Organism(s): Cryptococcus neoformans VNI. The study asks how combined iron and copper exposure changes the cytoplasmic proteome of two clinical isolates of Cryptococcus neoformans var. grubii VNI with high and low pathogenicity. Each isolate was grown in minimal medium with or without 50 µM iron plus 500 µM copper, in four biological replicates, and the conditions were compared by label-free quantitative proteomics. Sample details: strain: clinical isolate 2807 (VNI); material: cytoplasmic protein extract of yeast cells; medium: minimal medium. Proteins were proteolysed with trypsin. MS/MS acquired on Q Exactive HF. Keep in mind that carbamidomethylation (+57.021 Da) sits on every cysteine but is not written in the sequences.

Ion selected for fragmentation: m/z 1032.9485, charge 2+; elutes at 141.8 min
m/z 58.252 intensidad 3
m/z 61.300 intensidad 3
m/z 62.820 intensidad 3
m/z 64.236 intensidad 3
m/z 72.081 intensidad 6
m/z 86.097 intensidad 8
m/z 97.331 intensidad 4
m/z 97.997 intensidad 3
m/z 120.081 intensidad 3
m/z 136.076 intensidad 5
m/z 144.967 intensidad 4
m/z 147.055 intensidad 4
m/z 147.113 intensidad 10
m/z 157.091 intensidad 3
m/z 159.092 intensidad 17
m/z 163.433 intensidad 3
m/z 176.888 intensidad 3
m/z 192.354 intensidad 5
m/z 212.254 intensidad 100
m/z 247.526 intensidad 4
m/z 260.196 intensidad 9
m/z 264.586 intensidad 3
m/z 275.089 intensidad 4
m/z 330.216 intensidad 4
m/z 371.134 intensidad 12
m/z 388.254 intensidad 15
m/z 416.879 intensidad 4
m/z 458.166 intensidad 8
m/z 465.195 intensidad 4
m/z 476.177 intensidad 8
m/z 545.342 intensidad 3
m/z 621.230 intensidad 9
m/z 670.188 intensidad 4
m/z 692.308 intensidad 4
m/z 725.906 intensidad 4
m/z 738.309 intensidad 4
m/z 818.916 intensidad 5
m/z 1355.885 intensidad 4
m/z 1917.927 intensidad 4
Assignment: DDSKDEGPEMSEEDLQLK
Confidence: toss-up, 60%
Observed mass: 2063.882 Da
Peaks accounted for: 147.113 y1, 260.196 y2, 388.254 y3, 86.097 Imm-L/I